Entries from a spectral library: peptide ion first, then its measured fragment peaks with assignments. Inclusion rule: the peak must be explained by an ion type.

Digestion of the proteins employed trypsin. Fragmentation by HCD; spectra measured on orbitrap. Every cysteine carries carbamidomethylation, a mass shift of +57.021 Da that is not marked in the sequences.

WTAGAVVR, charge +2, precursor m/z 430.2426
159.092 ; intensité 78 imm. W / 175.120 ; intensité 23 y1 / 260.140 ; intensité 11 a2 / 421.730 ; intensité 16 prec-NH3++
501.315 ; intensité 52 y5 / 572.351 ; intensité 100 y6 / 673.397 ; intensité 65 y7
Estimated confidence: 99%

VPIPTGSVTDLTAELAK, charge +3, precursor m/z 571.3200
129.103 ; intensité 14 y1-H2O / 147.114 ; intensité 15 y1 / 189.087 ; intensité 8 int. TD-CO / 197.129 ; intensité 24 b2
201.124 ; intensité 14 y2-NH3 / 217.083 ; intensité 18 int. TD / 218.151 ; intensité 21 y2 / 302.134 ; intensité 10 int. TAE
310.213 ; intensité 9 b3 / 331.235 ; intensité 18 y3 / 460.277 ; intensité 19 y4 / 531.317 ; intensité 56 y5
632.361 ; intensité 100 y6 / 634.354 ; intensité 34 b7-H2O / 652.362 ; intensité 38 b7 / 733.427 ; intensité 17 b8-H2O
745.445 ; intensité 36 y7 / 751.440 ; intensité 26 b8 / 860.468 ; intensité 38 y8 / 961.520 ; intensité 27 y9
967.502 ; intensité 52 b10
Estimated confidence: 99%

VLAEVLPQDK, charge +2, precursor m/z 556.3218
102.056 ; intensité 5 imm. E / 129.102 ; intensité 12 y1-H2O / 173.092 ; intensité 5 int. AE-CO / 185.129 ; intensité 6 int. LA
185.165 ; intensité 100 a2 / 198.122 ; intensité 4 int. PQ-CO / 201.087 ; intensité 22 int. AE / 213.159 ; intensité 43 b2
226.119 ; intensité 17 int. PQ / 262.140 ; intensité 7 y2 / 284.197 ; intensité 12 b3 / 300.156 ; intensité 16 int. AEV
314.170 ; intensité 5 int. LAE / 341.145 ; intensité 7 int. PQD / 390.198 ; intensité 4 y3 / 487.250 ; intensité 93 y4
600.333 ; intensité 19 y5 / 699.401 ; intensité 12 y6 / 828.442 ; intensité 12 y7 / 899.489 ; intensité 34 y8
Estimated confidence: 99%

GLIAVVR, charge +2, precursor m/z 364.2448
112.087 ; intensité 2 imm. R-NH3 / 143.118 ; intensité 89 a2 / 157.133 ; intensité 8 int. IA-CO / 158.092 ; intensité 5 y1-NH3
171.112 ; intensité 28 b2 / 171.148 ; intensité 3 int. VV-CO / 175.118 ; intensité 31 y1 / 185.128 ; intensité 13 int. IA
199.144 ; intensité 3 int. VV / 257.160 ; intensité 18 y2-NH3 / 270.181 ; intensité 2 int. AVV / 274.187 ; intensité 10 y2
279.192 ; intensité 1 y5++ / 284.196 ; intensité 10 b3 / 356.229 ; intensité 3 y3-NH3 / 373.255 ; intensité 31 y3
427.265 ; intensité 4 y4-NH3 / 444.292 ; intensité 100 y4 / 540.348 ; intensité 2 y5-NH3 / 557.376 ; intensité 56 y5
Estimated confidence: 99%

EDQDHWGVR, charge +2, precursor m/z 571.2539
175.119 ; intensité 24 y1 / 327.677 ; intensité 25 y5++ / 331.209 ; intensité 64 y3 / 440.211 ; intensité 23 y7-H2O++
440.713 ; intensité 55 y7-NH3++ / 449.221 ; intensité 21 y7++ / 517.289 ; intensité 88 y4 / 562.252 ; intensité 100 prec-H2O++
562.747 ; intensité 39 prec-NH3++ / 607.209 ; intensité 20 b5-H2O / 654.346 ; intensité 43 y5 / 769.380 ; intensité 36 y6
868.319 ; intensité 19 b7
Estimated confidence: 99%